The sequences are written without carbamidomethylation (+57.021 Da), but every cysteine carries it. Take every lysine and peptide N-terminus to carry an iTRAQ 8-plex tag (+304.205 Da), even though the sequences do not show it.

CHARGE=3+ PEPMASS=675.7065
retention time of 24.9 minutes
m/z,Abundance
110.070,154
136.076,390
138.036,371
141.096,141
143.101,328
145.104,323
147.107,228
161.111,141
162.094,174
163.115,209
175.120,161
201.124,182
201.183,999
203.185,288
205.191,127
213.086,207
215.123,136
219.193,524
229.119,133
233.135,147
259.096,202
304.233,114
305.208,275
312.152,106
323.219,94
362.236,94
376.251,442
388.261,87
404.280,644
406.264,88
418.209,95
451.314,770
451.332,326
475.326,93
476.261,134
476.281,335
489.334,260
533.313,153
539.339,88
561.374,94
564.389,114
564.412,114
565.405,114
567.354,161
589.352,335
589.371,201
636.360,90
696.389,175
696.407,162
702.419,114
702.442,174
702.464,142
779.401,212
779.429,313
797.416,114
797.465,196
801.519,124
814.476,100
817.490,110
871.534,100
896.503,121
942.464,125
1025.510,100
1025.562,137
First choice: VYETVEEGSYIK (firm, 99%)
Elemental formula: C78[13C]14H145N19[15N]2O29; Calculated monoisotopic mass: 2024.0927 Da; Explained intensity: 24%; Bond coverage: 8 of 11; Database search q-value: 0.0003
Matched peaks:
136.076	imm. Y
404.280	b(1)
451.314	y(1)
539.339	a(2)
564.412	y(2)
567.354	b(2)
696.389	b(3)
779.429	b(4)-H2O
797.465	y(4)-NH3
871.534	y(5)
896.503	b(5)
1025.562	b(6)

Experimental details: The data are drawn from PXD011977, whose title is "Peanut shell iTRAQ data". Sample from Arachis hypogaea. Experimental condition: run type: fraction series; material: shell; extract: high-pH reversed-phase peptide fraction; itraq channels: mixed treatment conditions. Enzymatic digestion was performed using trypsin. Acquisition instrument: TripleTOF 5600.